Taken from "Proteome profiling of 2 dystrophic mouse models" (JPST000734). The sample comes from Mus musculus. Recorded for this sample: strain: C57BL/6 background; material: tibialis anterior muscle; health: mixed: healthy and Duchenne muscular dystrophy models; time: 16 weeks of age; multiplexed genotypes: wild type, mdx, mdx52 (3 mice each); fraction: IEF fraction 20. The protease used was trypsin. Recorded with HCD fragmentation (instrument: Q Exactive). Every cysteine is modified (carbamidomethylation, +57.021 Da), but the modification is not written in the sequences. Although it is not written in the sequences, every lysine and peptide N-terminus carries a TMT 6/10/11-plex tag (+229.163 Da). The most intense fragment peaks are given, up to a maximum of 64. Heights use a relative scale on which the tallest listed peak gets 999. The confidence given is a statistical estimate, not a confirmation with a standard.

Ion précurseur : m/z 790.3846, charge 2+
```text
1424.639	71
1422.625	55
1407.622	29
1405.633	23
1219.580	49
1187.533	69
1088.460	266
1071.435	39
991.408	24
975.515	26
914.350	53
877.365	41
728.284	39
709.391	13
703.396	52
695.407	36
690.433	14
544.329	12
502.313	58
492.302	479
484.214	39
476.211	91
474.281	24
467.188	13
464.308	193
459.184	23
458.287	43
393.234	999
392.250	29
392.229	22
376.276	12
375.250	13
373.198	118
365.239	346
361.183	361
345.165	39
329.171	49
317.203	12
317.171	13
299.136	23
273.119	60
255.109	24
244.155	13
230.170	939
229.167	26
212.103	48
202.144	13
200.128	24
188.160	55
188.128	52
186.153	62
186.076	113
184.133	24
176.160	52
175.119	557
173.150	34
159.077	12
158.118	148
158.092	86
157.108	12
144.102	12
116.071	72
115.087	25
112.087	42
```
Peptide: YVPNSGQEDADR
Probability: 99%
Modified residues: only the fixed ones
Theoretical neutral mass: 1578.7477 Da
Precursor mass error: +4.4 ppm
Explained intensity: 76%
Bond coverage: 8 of 11
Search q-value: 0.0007
Protein match: Thrombospondin-4 (Thbs4, Q9Z1T2)
Position in protein: 491-502
Protein's organism: Mus musculus
Order taken from the database: S5-Q7, A10-D11
Annotated peaks:
```text
1424.639	71 unknown
1422.625	55 unknown
1407.622	29 unknown
1405.633	23 b11
1219.580	49 b9
1187.533	69 y11
1088.460	266 y10
1071.435	39 y10-NH3
991.408	24 y9
975.515	26 b7
914.350	53 unknown
877.365	41 y8
728.284	39 unknown
709.391	13 unknown
703.396	52 b4
695.407	36 unknown
690.433	14 unknown
544.329	12 unknown
502.313	58 unknown
492.302	479 b2
484.214	39 int. PNSGQ
476.211	91 y4
474.281	24 unknown
467.188	13 unknown
464.308	193 a2
459.184	23 y4-NH3
458.287	43 unknown
393.234	999 b1
392.250	29 unknown
392.229	22 unknown
376.276	12 unknown
375.250	13 unknown
373.198	118 unknown
365.239	346 a1
361.183	361 y3
345.165	39 unknown
329.171	49 unknown
317.203	12 unknown
317.171	13 unknown
299.136	23 int. PNS
273.119	60 y2-NH3
255.109	24 unknown
244.155	13 unknown
230.170	939 intact tag
229.167	26 unknown
212.103	48 int. PN
202.144	13 unknown
200.128	24 unknown
188.160	55 unknown
188.128	52 unknown
186.153	62 unknown
186.076	113 unknown
184.133	24 unknown
176.160	52 unknown
175.119	557 y1
173.150	34 unknown
159.077	12 unknown
158.118	148 unknown
158.092	86 y1-NH3
157.108	12 y1-H2O
144.102	12 unknown
116.071	72 unknown
115.087	25 unknown
112.087	42 imm R-NH3
```